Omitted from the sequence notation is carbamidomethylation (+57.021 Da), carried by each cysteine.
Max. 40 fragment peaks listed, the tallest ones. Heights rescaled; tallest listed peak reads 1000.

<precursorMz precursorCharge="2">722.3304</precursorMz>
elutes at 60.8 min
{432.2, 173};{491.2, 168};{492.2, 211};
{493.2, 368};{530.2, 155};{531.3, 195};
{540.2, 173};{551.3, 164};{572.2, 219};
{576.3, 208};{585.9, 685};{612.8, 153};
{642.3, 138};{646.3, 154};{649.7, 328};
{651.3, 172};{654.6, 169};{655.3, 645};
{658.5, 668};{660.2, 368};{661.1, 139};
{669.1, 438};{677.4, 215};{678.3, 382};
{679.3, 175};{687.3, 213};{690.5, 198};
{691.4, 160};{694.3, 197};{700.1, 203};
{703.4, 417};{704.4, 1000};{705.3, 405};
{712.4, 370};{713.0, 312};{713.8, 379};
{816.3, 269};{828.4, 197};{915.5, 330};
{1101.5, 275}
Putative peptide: GEGVWVEDPEGNR
Probability correct: 90%
Modified residues: none
Elemental formula: C61H90N18O23
Monoisotopic mass: 1442.6426 Da
Matched intensity: 15%
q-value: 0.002
Species: Thermaerobacillus caldiproteolyticus
Stretches of unproven order: G1-V4, P9-R13
Fragment annotation: 915.5 = y8, 713.0 = precursor-H2O++, 1101.5 = y9, 816.3 = y7, 572.2 = y5, 687.3 = y6, 551.3 = y9++

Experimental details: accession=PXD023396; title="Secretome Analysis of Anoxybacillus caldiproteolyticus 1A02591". Biological source: Thermaerobacillus caldiproteolyticus. Sample details: strain: 1A02591; material: culture supernatant (secretome); medium: casein medium (0.3% casein, 0.2% yeast extract, artificial seawater, pH 7.5); time: 12 h growth at 55°C; extract: TCA/acetone precipitated proteins, trypsin digest; genome: JAEILW000000000. Peptides were produced with trypsin as the protease. Peptides were fragmented with CID and the spectra were recorded on LTQ Orbitrap Elite. Fragment masses are of low resolution, good to about 0.5 m/z.